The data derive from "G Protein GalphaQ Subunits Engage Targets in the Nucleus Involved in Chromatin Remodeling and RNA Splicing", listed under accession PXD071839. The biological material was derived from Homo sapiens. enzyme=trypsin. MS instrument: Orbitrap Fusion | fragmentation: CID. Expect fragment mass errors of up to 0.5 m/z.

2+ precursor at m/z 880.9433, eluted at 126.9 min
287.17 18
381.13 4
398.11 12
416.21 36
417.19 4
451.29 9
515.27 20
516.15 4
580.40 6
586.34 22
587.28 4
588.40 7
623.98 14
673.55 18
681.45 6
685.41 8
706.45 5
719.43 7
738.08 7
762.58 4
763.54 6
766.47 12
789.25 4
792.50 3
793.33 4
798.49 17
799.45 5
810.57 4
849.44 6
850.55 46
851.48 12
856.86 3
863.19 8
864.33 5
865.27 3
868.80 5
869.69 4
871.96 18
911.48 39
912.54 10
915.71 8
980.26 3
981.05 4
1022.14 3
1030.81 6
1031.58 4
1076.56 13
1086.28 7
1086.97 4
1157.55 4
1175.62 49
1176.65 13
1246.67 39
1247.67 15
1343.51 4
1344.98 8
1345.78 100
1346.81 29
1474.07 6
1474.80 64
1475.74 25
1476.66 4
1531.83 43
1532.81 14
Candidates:
- (tmtpro)-LDADMPEVAVEGPN - 99%
Formula: C69[13C]7H122N16[15N]2O27S; Theoretical neutral mass: 1759.8623 Da; Share of listed intensity explained: 74%; Backbone bonds with an ion: 9 of 13; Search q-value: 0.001; Protein's organism: Homo sapiens; Measured neutral mass: 1759.872 Da
Annotated peaks:
287.17	y3+
398.11	y4-H2O+
416.21	y4+
417.19	y4+ isotope
515.27	y5+
516.15	y5+ isotope
586.34	y6+
587.28	y6+ isotope
685.41	y7+
719.43	b4+
850.55	b5+
851.48	b5+ isotope
871.96	precursor-H2O++
911.48	y9+
912.54	y9+ isotope
1076.56	b7+
1175.62	b8+
1176.65	b8+ isotope
1246.67	b9+
1247.67	b9+ isotope
1343.51	y13+
1345.78	b10+
1346.81	b10+ isotope
1474.80	b11+
1475.74	b11+ isotope
1531.83	b12+
1532.81	b12+ isotope